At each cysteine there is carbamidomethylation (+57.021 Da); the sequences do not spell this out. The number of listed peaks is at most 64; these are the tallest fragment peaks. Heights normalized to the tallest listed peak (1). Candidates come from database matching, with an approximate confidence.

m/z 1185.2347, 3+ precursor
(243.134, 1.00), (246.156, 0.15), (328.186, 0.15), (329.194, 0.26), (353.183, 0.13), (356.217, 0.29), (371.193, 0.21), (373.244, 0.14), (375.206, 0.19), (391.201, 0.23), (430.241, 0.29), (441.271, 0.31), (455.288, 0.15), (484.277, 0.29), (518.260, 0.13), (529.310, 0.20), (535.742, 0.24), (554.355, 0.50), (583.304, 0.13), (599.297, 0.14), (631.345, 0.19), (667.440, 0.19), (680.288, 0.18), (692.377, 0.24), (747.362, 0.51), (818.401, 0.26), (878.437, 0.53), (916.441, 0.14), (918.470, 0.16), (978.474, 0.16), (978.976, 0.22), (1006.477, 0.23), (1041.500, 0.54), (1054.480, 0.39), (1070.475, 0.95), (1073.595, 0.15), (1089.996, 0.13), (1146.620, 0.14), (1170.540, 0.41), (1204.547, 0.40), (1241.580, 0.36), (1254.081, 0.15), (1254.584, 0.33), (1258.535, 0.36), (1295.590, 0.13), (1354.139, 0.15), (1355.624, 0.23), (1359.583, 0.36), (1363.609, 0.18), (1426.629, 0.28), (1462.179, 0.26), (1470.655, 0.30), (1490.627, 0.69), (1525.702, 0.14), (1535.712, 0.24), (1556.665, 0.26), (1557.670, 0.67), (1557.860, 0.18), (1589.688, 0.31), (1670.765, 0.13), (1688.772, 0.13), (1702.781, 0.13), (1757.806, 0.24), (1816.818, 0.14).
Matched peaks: 375.206 y3 +PMK, 583.304 y5 +HA, 1070.475 y10, 535.742 y10++, 1258.535 y12 +GM, 1359.583 y13 +T, 1490.627 y14 +M, 1589.688 y15 +V, 1702.781 y16 +L, 1816.818 y17 +N, 1089.996 y21++, 1204.547 y23++ +TQ, 1254.081 y24++ +V, 1354.139 y26++ +SL, 1462.179 y28++ +SE, 1535.712 y29++ +F, 243.134 b2 +IE, 356.217 b3 +L, 484.277 b4 +Q, 631.345 b5 +F, 1006.477 y10-CH4SO, 1295.590 y13-CH4SO, 1426.629 y14-CH4SO, 1525.702 y15-CH4SO, 916.441 b8-H2O, 353.183 internal ELQ-H2O, 371.193 internal ELQ, 518.260 internal ELQF, 1254.584 y24++ isotope
Proposed peptide: IELQFSESLVTQFSGANLVMTGMPGM[+15.9949]ADHAPMK
Estimated probability: 50%
Competing matches: IELQFSESLVTQFSGANLVMTGMPGMADHAPM[+15.9949]K (prob. 45%)
Too few site-determining ions to place the modification firmly.
Source protein: Copper homeostasis periplasmic binding protein CopC (copC, Q0JZ59) | Residues: 46-78 | Species: Cupriavidus necator

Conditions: Source species: Cupriavidus necator H16. Bead-beating lysis in urea/TEAB, DTT reduction, chloroacetamide alkylation, Lys-C and trypsin digestion, SPE cleanup; nanoLC C18 (50 cm) 90 min gradient on Q Exactive HF, data-dependent top-8 acquisition, label-free. Sample details: strain: H16 (DSM 428); genome: GCA_000009285.2; material: whole cells; setting: chemostat steady state; medium: minimal medium, ammonium limitation (fructose carbon source); dilution rate: 0.20 per hour. The digestion used trypsin. Which instrument and fragmentation? Q Exactive HF and HCD.